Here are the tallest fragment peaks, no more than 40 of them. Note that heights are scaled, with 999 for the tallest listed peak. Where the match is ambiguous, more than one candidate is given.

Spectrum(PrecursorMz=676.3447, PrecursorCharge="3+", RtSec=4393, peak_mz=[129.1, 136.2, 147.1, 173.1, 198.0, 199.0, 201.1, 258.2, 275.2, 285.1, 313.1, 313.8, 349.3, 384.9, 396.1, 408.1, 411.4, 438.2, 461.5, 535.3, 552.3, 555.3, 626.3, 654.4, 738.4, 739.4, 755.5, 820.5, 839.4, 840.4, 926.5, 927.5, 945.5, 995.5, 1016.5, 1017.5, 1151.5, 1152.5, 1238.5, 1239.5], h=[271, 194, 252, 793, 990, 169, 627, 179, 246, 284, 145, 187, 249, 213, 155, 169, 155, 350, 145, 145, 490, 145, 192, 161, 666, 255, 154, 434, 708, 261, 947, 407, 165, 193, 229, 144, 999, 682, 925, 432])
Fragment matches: y1 +K at 147.1, y3^2+ +FT at 198.0, y6 +GTT at 654.4, y7 +T at 755.5, y8 +W[Trp->Kynurenin] at 945.5, y9 +A at 1016.5, b3^2+ +QAA at 136.2, b7 at 555.3, b8 +A at 626.3, b8^2+ at 313.8, b9^2+ +A at 349.3, b10^2+ +A at 384.9, b11 +A at 839.4, y1-H2O at 129.1, y7-NH3 at 738.4, b5-NH3 at 396.1, b11-H2O^2+ at 411.4, y7-NH3 isotope at 739.4, b11 isotope at 840.4, y9 isotope at 1017.5
Leading candidate: QAAAAAAAAAATAAW[Trp->Kynurenin]TGTTFTK (confidence 0.40)
Precursor neutral mass: 2026.012 Da

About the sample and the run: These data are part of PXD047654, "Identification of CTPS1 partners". Derived from Homo sapiens. The enzyme used for digestion was trypsin. Acquired on Orbitrap Fusion with HCD. Fragment masses are of low resolution, good to about 0.5 m/z.